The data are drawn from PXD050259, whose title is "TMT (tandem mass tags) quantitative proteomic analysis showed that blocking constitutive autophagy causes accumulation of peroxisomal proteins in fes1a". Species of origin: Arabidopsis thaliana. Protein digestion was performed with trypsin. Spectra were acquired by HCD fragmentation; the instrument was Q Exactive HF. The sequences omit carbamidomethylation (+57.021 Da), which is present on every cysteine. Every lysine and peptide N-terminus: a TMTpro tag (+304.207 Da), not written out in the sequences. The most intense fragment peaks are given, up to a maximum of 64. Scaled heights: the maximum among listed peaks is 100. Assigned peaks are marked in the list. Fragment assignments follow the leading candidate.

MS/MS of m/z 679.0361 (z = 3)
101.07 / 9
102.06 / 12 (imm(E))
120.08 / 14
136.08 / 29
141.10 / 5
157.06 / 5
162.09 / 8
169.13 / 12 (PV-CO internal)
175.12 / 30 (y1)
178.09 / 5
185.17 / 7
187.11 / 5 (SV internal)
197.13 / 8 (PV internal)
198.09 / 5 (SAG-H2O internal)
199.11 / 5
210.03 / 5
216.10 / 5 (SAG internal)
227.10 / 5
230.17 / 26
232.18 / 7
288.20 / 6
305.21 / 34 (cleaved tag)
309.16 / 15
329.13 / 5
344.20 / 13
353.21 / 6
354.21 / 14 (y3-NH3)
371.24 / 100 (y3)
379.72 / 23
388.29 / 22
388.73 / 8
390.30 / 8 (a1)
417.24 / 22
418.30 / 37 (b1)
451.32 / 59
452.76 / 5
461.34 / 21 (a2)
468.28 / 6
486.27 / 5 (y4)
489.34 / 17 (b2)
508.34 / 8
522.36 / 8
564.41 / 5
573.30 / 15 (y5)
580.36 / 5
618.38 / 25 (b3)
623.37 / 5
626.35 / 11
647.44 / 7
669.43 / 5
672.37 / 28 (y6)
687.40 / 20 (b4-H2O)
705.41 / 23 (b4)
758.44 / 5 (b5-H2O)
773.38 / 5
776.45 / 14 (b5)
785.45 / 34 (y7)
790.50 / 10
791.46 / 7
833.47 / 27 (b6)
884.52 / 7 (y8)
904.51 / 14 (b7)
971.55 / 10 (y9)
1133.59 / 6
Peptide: LAESAGACSVIVSDPVR
Chance of being right: 45%
Close rivals: IAESAGACSVIVSDPVR, 45%